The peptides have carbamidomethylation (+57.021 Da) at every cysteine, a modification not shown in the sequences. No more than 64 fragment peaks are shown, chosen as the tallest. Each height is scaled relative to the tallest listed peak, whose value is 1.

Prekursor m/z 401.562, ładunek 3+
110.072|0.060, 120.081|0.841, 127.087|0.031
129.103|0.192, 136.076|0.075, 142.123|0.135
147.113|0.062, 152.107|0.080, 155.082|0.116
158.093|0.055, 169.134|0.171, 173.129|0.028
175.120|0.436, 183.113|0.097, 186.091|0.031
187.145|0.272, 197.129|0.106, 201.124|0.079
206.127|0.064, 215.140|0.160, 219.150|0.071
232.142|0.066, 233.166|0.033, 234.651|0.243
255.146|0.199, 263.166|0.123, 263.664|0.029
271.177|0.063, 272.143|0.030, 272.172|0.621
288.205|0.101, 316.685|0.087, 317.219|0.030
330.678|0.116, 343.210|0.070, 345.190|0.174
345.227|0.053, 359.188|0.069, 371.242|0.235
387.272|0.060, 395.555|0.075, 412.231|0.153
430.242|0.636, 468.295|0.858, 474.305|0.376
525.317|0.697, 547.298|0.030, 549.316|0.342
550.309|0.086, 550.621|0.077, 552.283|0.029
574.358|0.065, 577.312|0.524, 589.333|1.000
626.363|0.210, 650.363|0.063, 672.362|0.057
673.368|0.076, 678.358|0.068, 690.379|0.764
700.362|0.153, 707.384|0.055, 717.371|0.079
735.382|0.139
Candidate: RVSSFTGPVPR (confident)
Matched intensity: 59% | Protein match: Host cell factor 2 (HCFC2, Q9Y5Z7) | Residues: 11-21 | Organism: Homo sapiens | Observed mass: 1201.664 Da
Fragment annotation:
- 175.120: y1
- 272.172: y2
- 371.242: y3
- 468.295: y4
- 234.651: y4^2+
- 525.317: y5
- 626.363: y6
- 343.210: b3
- 430.242: b4
- 577.312: b5
- 678.358: b6
- 735.382: b7
- 158.093: y1-NH3
- 255.146: y2-NH3
- 412.231: b4-H2O
- 330.678: b6-H2O^2+
- 717.371: b7-H2O
- 359.188: b7-H2O^2+
- 549.316: a5
- 650.363: a6
- 707.384: a7
- 395.555: p-H2O^3+
- 127.087: int(GP-CO)
- 155.082: int(GP)
- 169.134: int(PV-CO)
- 197.129: int(PV)
- 120.081: Imm-F

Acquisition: The specimen is from Homo sapiens. Proteins were digested with trypsin. The fragments were produced by HCD.